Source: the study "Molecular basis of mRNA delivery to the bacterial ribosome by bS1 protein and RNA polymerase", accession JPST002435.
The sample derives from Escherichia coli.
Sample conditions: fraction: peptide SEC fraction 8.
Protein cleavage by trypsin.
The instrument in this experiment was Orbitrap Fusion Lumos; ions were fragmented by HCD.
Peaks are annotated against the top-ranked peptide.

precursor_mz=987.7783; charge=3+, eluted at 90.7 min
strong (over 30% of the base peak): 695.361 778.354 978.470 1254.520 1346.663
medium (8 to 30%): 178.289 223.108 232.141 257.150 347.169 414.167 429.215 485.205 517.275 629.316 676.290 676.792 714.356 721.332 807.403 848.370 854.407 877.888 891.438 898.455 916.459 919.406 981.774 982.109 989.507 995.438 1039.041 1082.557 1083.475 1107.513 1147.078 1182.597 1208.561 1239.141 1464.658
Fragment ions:
y_2 232.14
y_3 347.17
y_5 517.28
y_7 721.33
y_8 778.35
y_9 891.44
y_10 978.47
y_11 1107.51
y_12 1208.56
y_16++ 854.41
b_7 848.37
b_8 995.44
b_11 1254.52
b_13 1464.66
y_8-CH4SO 714.36
precursor-H2O+++ 981.77
precursor-NH3+++ 982.11
int. PIW(diox) 429.22
Interpretation: TPEYDELFSGDPIW(diox)ATESIGGM(ox)GLDGR
How sure: 85%
Other contenders: something else (confidence 15%)
Mods: dioxidation on W14 and oxidation on M22
Molecular formula: C128H189N31O48S
Monoisotopic mass: 2960.3022 Da
Error: +3.7 ppm
Matched intensity: 55%
Protein: Formate acetyltransferase 1 (pflB, P09373)
Residues: 321-347
Organism: Escherichia coli
Measured neutral mass: 2960.313 Da
Order not shown by the fragments: T1-L7, S9-D11, P12-I13, W14-A15, G21-M22, G23-L24, G26-R27